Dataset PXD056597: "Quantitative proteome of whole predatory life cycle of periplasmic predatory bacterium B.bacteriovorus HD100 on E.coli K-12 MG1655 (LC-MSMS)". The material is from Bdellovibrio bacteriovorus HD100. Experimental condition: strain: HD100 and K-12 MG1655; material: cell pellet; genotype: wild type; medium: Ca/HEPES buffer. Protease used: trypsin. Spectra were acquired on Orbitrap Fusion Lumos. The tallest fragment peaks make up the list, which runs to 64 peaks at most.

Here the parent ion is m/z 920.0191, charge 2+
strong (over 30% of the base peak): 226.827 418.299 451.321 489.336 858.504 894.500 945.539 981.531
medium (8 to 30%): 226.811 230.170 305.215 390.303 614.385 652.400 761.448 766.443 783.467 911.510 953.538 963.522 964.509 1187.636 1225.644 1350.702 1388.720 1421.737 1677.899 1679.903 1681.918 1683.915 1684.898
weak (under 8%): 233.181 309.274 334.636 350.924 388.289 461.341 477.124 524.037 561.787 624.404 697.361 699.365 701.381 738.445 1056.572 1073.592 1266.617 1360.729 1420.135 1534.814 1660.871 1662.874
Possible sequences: {"[TMTpro]-LAYNQSPFYK[TMTpro]": 0.99}
Modified residues: a TMTpro tag on the N-terminus and a TMTpro tag on K10; Chemical formula: C75[13C]14H133N15[15N]4O22; Bonds covered: 9 of 9; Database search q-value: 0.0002; Organism: Bdellovibrio bacteriovorus; Residues the ladder does not order: none
Fragment matches:
* 305.215 = whole tag
* 390.303 = a1
* 418.299 = b1
* 451.321 = y1
* 461.341 = a2
* 489.336 = b2
* 614.385 = y2
* 624.404 = a3
* 652.400 = b3
* 738.445 = a4
* 761.448 = y3
* 766.443 = b4
* 858.504 = y4
* 894.500 = b5
* 911.510 = precursor-NH3++
* 945.539 = y5
* 953.538 = a6
* 963.522 = b6-H2O
* 964.509 = b6-NH3
* 981.531 = b6
* 1056.572 = y6-NH3
* 1073.592 = y6
* 1187.636 = y7
* 1225.644 = b8
* 1350.702 = y8
* 1360.729 = a9
* 1388.720 = b9
* 1421.737 = y9